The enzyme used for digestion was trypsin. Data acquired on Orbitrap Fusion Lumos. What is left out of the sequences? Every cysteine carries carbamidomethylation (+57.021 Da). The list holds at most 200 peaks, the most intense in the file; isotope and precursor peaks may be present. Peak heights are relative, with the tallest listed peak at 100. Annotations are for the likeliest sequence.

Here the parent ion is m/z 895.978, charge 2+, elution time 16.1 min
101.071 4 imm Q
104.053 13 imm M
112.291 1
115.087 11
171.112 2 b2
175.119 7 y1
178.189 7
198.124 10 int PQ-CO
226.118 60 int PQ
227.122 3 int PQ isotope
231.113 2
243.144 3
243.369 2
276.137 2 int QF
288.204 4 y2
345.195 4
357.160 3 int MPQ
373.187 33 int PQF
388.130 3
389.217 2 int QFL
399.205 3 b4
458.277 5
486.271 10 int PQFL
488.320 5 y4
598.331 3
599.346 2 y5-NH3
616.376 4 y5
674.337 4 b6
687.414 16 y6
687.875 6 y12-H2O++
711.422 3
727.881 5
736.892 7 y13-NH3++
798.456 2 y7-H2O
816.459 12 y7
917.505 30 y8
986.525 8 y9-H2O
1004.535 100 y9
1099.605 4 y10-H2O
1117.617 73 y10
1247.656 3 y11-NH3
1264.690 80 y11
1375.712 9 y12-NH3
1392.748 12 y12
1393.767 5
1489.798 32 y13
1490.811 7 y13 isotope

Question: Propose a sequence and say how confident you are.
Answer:
1) LGMPQFLSTEAQSLLR - 0.99

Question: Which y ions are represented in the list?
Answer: y1, y2, y4, y5, y6, y7, y8, y9, y10, y11, y12 and y13.

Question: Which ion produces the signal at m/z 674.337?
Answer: Ion b6 is the peak at m/z 674.337: the first 6 residues (LGMPQF), charge 1+.